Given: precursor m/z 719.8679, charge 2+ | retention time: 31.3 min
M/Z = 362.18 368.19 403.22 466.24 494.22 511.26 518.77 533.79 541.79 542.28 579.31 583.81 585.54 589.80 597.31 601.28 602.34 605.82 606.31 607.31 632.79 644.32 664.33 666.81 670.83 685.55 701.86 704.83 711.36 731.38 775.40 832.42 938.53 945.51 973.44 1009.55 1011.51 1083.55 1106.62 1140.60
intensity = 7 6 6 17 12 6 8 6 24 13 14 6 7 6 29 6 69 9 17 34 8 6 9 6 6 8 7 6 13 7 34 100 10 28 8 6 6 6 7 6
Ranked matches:
#1 VEQHLGPQFVER: 99%
Formula: C64H99N19O19
Matched intensity: 56%
Bonds covered: 6 of 11
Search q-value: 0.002
Termini: one end was not made by the enzyme
Residues the ladder does not order: V1-E2, P7-F9, V10-R12
Peak assignments: y3+ (403.22), a4+ (466.24), b4+ (494.22), y9++ (541.79), a5+ (579.31), y10-NH3++ (597.31), y10++ (605.82), b5+ (607.31), b6+ (664.33), p-NH3++ (711.36), y6+ (775.40), y7+ (832.42), y8+ (945.51)

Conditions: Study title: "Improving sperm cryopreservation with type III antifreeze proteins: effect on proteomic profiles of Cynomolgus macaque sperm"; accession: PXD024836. Sample details: organism: Macaca fascicularis; material: sperm. Digestion: trypsin. The mass spectrometer used for acquisition was timsTOF Pro.